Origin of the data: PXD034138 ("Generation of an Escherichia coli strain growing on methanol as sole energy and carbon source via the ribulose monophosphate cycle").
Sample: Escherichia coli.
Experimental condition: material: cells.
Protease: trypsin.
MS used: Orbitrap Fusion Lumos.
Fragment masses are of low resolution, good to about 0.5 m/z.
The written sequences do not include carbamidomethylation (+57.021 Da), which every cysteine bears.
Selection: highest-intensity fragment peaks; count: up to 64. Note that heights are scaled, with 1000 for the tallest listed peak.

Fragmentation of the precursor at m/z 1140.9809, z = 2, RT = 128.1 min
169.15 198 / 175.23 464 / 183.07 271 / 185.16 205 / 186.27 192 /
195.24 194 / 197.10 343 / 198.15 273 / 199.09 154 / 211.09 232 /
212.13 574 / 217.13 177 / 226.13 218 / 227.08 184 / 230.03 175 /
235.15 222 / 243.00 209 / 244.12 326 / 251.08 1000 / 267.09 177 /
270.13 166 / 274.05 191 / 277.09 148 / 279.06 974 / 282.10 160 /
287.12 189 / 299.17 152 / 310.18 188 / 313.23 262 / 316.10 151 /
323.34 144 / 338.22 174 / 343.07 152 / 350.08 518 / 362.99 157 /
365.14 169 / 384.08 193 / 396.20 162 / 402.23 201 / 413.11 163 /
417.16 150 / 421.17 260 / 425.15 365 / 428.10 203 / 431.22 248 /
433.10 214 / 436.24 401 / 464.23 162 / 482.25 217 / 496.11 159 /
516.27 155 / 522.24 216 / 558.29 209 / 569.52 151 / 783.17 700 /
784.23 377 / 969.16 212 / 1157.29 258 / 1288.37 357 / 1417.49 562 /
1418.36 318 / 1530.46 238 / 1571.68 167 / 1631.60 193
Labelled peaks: 175.23 y1; 436.24 y3; 783.17 y6; 969.16 y8; 1157.29 y10; 1288.37 y11; 1417.49 y12; 1530.46 y13; 1631.60 y14; 279.06 b2; 350.08 b3; 421.17 b4; 522.24 b5; 251.08 a2; 784.23 y6 M+1; 1418.36 y12 M+1
Top candidate: DYAATQTIEMGMADMSENFR, probability 99%
PTMs: none
Chemical formula: C94H145N25O35S3
Precursor mass error: -1.1 ppm
Share of listed intensity explained: 42%
Cleavages seen: 13 of 19
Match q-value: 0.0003
Source protein: Phosphomethylpyrimidine synthase (thiC, P30136)
Protein positions: 599-618
Measured neutral mass: 2279.947 Da